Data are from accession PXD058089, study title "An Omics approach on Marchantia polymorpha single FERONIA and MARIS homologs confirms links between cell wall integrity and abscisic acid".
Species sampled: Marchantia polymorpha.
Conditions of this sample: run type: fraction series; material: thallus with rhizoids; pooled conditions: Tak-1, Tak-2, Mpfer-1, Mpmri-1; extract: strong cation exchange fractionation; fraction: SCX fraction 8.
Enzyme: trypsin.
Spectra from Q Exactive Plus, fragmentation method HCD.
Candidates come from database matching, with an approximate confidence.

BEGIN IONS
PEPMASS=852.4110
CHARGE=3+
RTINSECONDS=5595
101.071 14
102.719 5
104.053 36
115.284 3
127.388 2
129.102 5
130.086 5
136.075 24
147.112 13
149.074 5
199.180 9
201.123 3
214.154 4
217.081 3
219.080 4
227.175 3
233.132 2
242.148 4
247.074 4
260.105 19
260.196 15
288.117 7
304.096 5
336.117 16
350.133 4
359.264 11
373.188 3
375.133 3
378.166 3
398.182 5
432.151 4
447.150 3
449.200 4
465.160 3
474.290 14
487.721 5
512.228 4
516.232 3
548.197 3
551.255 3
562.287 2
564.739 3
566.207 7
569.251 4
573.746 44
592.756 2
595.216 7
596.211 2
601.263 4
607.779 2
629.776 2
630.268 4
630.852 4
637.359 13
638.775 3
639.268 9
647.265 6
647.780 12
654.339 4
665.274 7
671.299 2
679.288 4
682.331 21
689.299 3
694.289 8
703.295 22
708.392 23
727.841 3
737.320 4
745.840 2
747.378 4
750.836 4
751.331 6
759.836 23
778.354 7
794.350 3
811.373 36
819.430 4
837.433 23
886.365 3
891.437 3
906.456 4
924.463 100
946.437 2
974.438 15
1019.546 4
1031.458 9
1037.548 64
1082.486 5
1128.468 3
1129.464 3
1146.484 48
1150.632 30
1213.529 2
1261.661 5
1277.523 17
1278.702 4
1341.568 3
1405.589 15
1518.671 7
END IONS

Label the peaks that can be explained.
101.071 is Q immonium, 104.053 is M immonium, 129.102 is y1-H2O, 130.086 is y1-NH3, 136.075 is Y immonium, 147.112 is y1, 199.180 is internal-LI-CO, 201.123 is internal-IS, 214.154 is internal-QL-CO, 217.081 is internal-SE, 219.080 is internal-DM-CO, 227.175 is internal-LI, 233.132 is a2, 242.148 is internal-QL, 247.074 is internal-DM, 260.105 is internal-MQ, 260.196 is y2, 288.117 is internal-SEA, 304.096 is internal-GDM, 336.117 is internal-YGD, 350.133 is internal-EYG, 359.264 is y3, 373.188 is internal-MQL, 375.133 is internal-DMQ, 378.166 is internal-YDV, 398.182 is b3, 432.151 is internal-GDMQ, 449.200 is internal-AYDV, 465.160 is internal-EYGD, 474.290 is y4, 487.721 is b8++, 512.228 is b4, 516.232 is b9++, 564.739 is b10-H2O++, 569.251 is b5, 573.746 is b10++, 637.359 is y5, 639.268 is b11++, 654.339 is a6, 682.331 is b6, 694.289 is b12-H2O++, 703.295 is b12++, 708.392 is y6, 747.378 is b7-CH4SO, 750.836 is b13-H2O++, 751.331 is b13-NH3++, 759.836 is b13++, 794.350 is b7-NH3, 811.373 is b7, 819.430 is y7-H2O, 837.433 is y7, 906.456 is y8-H2O, 924.463 is y8, 946.437 is a8, 974.438 is b8, 1019.546 is y9-H2O, 1031.458 is b9, 1037.548 is y9, 1082.486 is b10-CH4SO, 1128.468 is b10-H2O, 1129.464 is b10-NH3, 1146.484 is b10, 1150.632 is y10, 1213.529 is b11-CH4SO, 1261.661 is y11-NH3, 1277.523 is b11, 1405.589 is b12, 1518.671 is b13

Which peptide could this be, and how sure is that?
M(ox)IHNGIEYGDMQLISEAYDVLK, probability 0.99

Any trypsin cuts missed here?
None present.

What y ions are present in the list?
y1, y2, y3, y4, y5, y6, y7, y8, y9 and y10.